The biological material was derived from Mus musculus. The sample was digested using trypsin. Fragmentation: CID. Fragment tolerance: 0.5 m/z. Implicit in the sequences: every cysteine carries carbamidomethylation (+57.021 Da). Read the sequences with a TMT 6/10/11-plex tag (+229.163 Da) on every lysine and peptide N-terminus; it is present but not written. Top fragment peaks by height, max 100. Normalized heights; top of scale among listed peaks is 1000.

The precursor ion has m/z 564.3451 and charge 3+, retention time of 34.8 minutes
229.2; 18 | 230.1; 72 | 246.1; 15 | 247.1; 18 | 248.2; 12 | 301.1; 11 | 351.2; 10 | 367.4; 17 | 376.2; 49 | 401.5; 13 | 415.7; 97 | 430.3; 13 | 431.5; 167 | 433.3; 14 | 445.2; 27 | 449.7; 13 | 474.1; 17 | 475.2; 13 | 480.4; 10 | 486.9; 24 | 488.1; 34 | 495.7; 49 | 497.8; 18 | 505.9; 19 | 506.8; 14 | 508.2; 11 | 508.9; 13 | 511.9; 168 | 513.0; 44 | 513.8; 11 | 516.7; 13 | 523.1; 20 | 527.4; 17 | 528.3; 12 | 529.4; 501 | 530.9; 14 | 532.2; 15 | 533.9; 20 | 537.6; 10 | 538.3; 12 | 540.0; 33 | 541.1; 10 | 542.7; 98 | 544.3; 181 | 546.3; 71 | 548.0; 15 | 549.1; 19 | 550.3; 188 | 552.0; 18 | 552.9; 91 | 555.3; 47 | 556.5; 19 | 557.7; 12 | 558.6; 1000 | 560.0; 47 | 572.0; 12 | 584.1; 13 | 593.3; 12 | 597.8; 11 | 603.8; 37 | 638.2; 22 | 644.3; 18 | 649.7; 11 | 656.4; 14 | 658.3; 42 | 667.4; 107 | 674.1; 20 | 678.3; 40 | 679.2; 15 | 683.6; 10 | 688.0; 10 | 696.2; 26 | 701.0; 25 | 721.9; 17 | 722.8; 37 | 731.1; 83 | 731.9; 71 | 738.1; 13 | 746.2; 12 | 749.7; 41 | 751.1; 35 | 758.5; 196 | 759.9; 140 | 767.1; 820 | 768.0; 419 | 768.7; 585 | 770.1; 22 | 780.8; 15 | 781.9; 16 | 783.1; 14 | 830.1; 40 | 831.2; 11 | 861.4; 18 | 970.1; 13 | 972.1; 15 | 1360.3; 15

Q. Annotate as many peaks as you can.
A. y(1) +K 376.2; y(3) 2+ +QK 431.5; y(4) 2+ +E 495.7; b(4) 2+ 415.7; b(6) 2+ +QK 658.3; y(4)-H2O 2+ 486.9; b(2)-NH3 555.3; a(2) 544.3; prec-H2O 3+ 558.6; b(2)-NH3 M+1 556.5

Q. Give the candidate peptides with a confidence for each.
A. WREEQKK
Conf.: 95%

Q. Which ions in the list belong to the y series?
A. y1, y3 and y4.

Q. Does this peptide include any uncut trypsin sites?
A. The sequence shows 2: after R2 and K6.

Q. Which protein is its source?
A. Killer cell lectin-like receptor subfamily I member 2 (Klri2, Q5DT36), residues 42 to 48; it is shared, with other genes numbering 1.

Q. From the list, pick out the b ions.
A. b4 and b6.